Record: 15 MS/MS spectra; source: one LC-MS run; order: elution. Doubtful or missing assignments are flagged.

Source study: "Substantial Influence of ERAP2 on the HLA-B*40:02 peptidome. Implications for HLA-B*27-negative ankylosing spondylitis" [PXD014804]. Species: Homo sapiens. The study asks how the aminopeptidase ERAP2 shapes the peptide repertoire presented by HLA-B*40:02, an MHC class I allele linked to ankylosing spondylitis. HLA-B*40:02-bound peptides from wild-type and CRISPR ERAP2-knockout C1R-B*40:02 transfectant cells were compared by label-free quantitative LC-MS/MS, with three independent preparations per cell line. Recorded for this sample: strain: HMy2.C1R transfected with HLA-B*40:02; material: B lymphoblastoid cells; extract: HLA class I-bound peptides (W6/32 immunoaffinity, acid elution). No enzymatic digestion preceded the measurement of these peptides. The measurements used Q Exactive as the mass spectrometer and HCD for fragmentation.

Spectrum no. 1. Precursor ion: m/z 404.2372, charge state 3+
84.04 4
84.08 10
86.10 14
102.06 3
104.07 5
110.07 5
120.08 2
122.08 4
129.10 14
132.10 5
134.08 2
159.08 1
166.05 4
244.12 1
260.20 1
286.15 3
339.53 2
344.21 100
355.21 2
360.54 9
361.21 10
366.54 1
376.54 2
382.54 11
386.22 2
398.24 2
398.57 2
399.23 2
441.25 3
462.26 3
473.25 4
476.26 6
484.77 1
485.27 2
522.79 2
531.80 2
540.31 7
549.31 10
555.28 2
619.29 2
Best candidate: unidentified

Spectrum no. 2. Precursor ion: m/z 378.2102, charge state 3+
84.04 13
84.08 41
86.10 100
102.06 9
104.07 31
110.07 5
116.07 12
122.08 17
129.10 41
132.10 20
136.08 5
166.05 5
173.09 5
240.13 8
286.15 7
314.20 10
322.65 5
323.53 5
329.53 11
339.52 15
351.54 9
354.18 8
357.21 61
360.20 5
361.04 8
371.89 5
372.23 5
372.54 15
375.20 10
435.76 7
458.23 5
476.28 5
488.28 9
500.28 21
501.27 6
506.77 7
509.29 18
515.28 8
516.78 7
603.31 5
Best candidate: no confident match

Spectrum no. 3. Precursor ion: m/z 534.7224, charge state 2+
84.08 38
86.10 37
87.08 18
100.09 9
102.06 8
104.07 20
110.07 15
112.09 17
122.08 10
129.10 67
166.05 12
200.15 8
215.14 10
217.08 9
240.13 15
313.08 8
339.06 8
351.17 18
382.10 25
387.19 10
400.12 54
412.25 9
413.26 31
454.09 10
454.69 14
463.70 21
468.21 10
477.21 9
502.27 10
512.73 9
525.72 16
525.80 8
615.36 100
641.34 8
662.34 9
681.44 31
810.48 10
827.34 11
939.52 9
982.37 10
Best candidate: none found

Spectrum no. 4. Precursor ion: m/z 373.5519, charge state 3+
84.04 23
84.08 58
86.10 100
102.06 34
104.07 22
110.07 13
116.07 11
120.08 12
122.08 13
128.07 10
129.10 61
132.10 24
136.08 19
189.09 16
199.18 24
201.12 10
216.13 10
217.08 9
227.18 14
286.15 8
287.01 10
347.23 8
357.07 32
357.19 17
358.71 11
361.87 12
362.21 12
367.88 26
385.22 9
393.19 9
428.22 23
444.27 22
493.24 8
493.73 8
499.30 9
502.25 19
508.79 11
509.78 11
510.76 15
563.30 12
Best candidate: KEKDGTISKL
Reliability: about even, 50%
Alternative assignments: n/a
Marked peaks: y1 132.10, y3 347.23, prec-NH3^3+ 367.88, immonium E-H2O 84.04, immonium K-NH3 84.08, immonium L/I 86.10, immonium E 102.06

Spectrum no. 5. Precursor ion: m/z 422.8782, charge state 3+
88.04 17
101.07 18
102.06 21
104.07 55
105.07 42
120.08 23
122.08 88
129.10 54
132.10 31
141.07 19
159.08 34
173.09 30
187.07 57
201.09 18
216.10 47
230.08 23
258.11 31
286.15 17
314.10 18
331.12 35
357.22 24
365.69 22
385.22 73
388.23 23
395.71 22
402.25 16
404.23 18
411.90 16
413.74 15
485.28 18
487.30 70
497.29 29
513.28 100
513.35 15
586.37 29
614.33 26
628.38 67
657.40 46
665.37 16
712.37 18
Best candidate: no confident match

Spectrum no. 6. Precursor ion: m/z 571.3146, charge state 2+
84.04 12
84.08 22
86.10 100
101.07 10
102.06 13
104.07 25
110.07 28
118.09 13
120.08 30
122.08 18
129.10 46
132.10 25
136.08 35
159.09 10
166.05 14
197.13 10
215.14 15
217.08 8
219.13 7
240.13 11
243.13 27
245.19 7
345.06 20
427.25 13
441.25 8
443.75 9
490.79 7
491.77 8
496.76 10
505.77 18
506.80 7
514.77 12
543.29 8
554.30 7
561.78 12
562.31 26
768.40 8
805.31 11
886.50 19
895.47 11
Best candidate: EERKPQLEL
Reliability: highly likely, 85%
Alternative assignments: n/a
Marked peaks: y1 132.10, y8^2+ 506.80, b4 543.29, b6 768.40, b7^2+ 441.25, b8^2+ 505.77, y2-H2O 243.13, b8-H2O^2+ 496.76, a1 102.06, prec-H2O^2+ 562.31, immonium E-H2O 84.04, immonium K-NH3 84.08, immonium L/I 86.10, immonium Q 101.07

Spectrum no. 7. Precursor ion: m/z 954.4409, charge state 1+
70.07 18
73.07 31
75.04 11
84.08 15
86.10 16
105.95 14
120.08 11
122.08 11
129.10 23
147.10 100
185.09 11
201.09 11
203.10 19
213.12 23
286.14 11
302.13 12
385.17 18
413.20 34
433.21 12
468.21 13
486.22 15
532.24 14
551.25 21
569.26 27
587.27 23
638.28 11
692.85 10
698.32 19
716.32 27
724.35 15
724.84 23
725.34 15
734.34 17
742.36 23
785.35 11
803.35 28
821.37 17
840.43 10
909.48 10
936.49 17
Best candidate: AETTTTFSP
Reliability: highly likely, 90%
Alternative assignments: n/a
Marked peaks: y2 203.10, b2 201.09, b3 302.13, y2-H2O 185.09, y4-H2O 433.21, b4-H2O 385.17, b5-H2O 486.22, b6-H2O 587.27, b7-H2O 734.34, b8-H2O 821.37, immonium P 70.07, immonium F 120.08

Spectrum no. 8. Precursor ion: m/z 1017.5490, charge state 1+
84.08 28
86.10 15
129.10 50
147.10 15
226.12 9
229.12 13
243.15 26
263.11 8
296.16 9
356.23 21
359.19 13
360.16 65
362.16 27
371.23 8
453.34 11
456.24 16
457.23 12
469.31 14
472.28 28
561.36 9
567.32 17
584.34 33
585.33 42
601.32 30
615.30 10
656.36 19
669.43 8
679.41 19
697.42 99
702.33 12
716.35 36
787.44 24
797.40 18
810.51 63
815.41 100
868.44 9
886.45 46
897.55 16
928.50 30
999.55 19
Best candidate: KELEDSLLA
Reliability: highly likely, 90%
Alternative assignments: n/a
Marked peaks: b3 371.23, b5 615.30, b6 702.33, b7 815.41, b8 928.50, b7-H2O 797.40, prec-H2O 999.55, immonium K-NH3 84.08, immonium L/I 86.10
Looks chimeric with: TEKLEDVAL/1 at m/z 1017.55, with b3 359.19, b4 472.28, b5 601.32, b6 716.35, b8 886.45

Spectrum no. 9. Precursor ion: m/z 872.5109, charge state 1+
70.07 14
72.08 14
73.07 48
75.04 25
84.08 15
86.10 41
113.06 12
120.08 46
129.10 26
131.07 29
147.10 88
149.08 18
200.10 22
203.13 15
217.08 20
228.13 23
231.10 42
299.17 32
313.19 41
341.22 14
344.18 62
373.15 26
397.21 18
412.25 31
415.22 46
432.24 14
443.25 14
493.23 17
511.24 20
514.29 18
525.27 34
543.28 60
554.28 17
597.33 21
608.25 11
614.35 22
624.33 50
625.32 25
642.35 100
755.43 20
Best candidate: TELAQVIV
Reliability: highly likely, 95%
Alternative assignments: n/a
Marked peaks: b2 231.10, b3 344.18, b4 415.22, b5 543.28, b6 642.35, b7 755.43, b4-H2O 397.21, b5-H2O 525.27, b6-H2O 624.33, b6-NH3 625.32, a6 614.35, internal-AQ 200.10, internal-QV 228.13, internal-AQV 299.17, internal-LAQ 313.19, internal-QVI 341.22, internal-LAQV 412.25, immonium V 72.08, immonium L/I 86.10

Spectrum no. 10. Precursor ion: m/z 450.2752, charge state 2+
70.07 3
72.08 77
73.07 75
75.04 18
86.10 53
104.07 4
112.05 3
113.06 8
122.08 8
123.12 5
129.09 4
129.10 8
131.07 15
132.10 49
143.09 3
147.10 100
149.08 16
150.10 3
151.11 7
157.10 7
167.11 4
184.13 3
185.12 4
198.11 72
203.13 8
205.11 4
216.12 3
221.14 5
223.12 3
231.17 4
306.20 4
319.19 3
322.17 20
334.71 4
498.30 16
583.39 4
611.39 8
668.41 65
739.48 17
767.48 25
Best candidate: unidentified

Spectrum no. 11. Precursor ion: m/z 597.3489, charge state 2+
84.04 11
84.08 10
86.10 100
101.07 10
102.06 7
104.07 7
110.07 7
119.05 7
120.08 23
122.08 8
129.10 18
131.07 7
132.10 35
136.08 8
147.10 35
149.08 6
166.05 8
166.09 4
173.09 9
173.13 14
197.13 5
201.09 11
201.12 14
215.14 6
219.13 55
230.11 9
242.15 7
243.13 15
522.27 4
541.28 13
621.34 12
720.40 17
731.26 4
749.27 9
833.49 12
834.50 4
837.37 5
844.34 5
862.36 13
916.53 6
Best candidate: AELAHVVITQL
Reliability: almost certain, 98%
Alternative assignments: n/a
Marked peaks: y1 132.10, b2 201.09, b5 522.27, b6 621.34, b7 720.40, b8 833.49, y2-H2O 242.15, y2-NH3 243.13, b9-H2O 916.53, a2 173.09, internal-IT-H2O 197.13, internal-IT 215.14, internal-TQ 230.11, immonium E-H2O 84.04, immonium L/I 86.10, immonium Q 101.07, immonium E 102.06, immonium H 110.07

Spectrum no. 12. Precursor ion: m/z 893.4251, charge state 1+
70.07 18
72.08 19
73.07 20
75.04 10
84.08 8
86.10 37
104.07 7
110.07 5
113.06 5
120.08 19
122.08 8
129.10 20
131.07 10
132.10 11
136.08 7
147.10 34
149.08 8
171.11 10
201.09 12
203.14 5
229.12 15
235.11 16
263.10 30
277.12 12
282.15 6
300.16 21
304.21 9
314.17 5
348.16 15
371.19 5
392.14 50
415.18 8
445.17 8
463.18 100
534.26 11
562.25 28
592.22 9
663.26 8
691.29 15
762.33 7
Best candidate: DFEAVEAL
Reliability: highly likely, 95%
Alternative assignments: n/a
Marked peaks: y1 132.10, y2 203.14, b2 263.10, b3 392.14, b4 463.18, b5 562.25, b6 691.29, b7 762.33, y3-H2O 314.17, b4-H2O 445.17, a2 235.11, internal-AV 171.11, internal-EA 201.09, internal-VE 229.12, internal-FE 277.12, internal-EAV-H2O 282.15, internal-EAV 300.16, internal-FEA 348.16, internal-AVEA 371.19, immonium V 72.08, immonium L/I 86.10, immonium F 120.08

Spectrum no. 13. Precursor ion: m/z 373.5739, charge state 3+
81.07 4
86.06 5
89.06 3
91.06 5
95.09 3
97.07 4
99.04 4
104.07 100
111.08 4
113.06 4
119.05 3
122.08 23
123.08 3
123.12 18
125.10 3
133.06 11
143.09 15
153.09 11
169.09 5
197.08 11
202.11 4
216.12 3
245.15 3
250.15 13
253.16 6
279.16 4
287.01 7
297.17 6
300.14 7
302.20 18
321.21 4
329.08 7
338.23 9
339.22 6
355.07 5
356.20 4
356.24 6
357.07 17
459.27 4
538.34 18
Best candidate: unknown

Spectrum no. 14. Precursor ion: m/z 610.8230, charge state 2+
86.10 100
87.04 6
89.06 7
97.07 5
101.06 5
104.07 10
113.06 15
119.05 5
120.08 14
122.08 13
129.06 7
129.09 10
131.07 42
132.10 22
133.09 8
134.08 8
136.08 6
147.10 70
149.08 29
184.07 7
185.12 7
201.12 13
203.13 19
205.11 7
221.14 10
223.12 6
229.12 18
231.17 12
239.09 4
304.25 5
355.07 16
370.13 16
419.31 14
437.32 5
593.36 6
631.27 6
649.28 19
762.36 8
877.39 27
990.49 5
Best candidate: VEFDSAIDLVL
Reliability: almost certain, 98%
Alternative assignments: n/a
Marked peaks: y1 132.10, y2 231.17, b2 229.12, b6 649.28, b7 762.36, b8 877.39, b6-H2O 631.27, a2 201.12, immonium L/I 86.10, immonium F 120.08

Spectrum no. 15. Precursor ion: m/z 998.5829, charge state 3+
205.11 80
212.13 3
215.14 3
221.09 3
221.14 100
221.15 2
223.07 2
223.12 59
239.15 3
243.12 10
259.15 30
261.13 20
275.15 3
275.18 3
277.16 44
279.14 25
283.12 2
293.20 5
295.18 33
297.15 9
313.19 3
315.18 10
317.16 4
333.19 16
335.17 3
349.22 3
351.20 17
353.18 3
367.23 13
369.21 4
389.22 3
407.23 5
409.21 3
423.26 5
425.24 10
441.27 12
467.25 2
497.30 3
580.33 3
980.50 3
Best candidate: unassigned